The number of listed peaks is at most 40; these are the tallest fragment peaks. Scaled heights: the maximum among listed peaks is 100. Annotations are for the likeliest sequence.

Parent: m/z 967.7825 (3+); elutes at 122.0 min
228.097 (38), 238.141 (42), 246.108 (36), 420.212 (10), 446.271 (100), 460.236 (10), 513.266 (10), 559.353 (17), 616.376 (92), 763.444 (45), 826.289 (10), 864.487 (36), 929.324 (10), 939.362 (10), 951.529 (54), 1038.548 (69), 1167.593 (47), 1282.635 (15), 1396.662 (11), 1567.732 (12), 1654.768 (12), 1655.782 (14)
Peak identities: y4 (446.271) | y5 (559.353) | y6 (616.376) | y7 (763.444) | y8 (864.487) | y9 (951.529) | y10 (1038.548) | y11 (1167.593) | y12 (1282.635) | y13 (1396.662) | y15 (1567.732) | y16 (1654.768) | b3 (246.108) | b5 (460.236) | b3-18 (228.097) | b6-18 (513.266) | y16 isotope (1655.782)
Assignment: SSALTASGNTDELSGNNDESSTFGISALR
Certainty: very high, 99%
Close rivals: none in contention
Mods: none
Molecular formula: C117H189N35O51
Monoisotopic mass: 2900.3272 Da
Share of listed intensity explained: 88%
Cleavages seen: 14 of 28
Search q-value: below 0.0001
Protein match: Actin-related protein 2/3 complex subunit 1 (ARC40, P38328)
Position in protein: 302-330
Protein's organism: Saccharomyces cerevisiae
Stretches of unproven order: S1-A3, L4-T5, A6-L13, G15-N16, S26-R29

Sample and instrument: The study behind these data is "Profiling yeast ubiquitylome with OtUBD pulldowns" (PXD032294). Organism of origin: Saccharomyces cerevisiae. Protease for the digest: trypsin. The data come from Q Exactive.